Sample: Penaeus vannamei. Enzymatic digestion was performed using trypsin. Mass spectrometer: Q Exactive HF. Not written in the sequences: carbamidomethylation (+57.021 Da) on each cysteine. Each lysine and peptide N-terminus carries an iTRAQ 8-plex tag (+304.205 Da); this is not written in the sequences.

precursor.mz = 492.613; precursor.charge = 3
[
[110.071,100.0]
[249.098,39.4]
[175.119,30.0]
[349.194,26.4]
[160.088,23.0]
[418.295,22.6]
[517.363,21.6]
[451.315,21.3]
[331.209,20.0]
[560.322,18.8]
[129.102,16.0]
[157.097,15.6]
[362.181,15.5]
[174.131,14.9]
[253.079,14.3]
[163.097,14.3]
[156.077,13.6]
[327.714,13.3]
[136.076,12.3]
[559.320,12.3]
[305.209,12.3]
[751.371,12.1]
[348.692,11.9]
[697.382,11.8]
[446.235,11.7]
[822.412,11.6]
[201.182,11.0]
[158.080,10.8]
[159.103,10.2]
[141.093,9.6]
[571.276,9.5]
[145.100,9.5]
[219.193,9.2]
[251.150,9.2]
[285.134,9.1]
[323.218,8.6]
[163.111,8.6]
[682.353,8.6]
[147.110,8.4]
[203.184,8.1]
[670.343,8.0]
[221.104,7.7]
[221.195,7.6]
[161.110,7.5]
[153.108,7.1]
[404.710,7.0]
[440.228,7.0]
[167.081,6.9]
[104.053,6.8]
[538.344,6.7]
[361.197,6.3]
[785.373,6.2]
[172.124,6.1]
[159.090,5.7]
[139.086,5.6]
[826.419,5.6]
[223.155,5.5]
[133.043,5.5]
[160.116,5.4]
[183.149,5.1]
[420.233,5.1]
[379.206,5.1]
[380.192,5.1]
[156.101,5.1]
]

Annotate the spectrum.
Imm-H	110.071
y1+	175.119
intact tag	305.209
b3++	327.714
b1+	418.295
b2+	517.363
y6+	751.371
y7+	822.412

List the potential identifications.
IVHAFQTAER - 98%

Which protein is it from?
Inositol oxygenase (C7M84_025266, A0A3R7PZ16), residues 103 to 112; number of other genes with the same peptide: 1.

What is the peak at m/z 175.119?
Ion: y1+. m/z: 175.119. Corresponds to the last residue (R), charge 1+.

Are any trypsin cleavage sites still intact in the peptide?
No missed cleavages.